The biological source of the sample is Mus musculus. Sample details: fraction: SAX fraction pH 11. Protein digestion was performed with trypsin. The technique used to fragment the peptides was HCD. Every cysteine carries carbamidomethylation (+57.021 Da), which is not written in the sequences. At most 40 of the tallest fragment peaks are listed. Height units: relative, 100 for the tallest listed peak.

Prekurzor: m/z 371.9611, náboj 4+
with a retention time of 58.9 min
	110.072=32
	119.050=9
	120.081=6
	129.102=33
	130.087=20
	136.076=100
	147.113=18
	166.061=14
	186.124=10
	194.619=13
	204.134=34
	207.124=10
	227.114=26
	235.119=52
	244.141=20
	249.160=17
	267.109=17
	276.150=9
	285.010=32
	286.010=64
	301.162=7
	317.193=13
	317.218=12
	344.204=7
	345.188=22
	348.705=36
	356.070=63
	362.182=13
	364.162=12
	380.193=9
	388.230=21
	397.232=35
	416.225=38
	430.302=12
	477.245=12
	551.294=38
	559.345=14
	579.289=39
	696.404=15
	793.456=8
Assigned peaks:
m/z 147.113: y1
m/z 204.134: y2
m/z 317.218: y3
m/z 430.302: y4
m/z 559.345: y5
m/z 696.404: y6
m/z 348.705: y6^2+
m/z 793.456: y7
m/z 397.232: y7^2+
m/z 244.141: b2
m/z 345.188: b3
m/z 416.225: b4
m/z 579.289: b5
m/z 129.102: y1-H2O
m/z 130.087: y1-NH3
m/z 186.124: y2-H2O
m/z 388.230: y7-H2O^2+
m/z 227.114: b2-NH3
m/z 317.193: a3
m/z 551.294: a5
m/z 207.124: internal PH-CO
m/z 235.119: internal PH
m/z 267.109: internal HE
m/z 362.182: internal HEL-H2O
m/z 364.162: internal PHE
m/z 380.193: internal HEL
m/z 477.245: internal LPHE
m/z 110.072: Imm-H
m/z 136.076: Imm-Y
Peptide matches: {"SRTAYLPHELLGK": 0.99}
Modified residues: none
Formula: C67H109N19O19
Matched intensity: 75%
Cleavages seen: 11 of 12
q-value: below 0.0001
Taxon: Mus musculus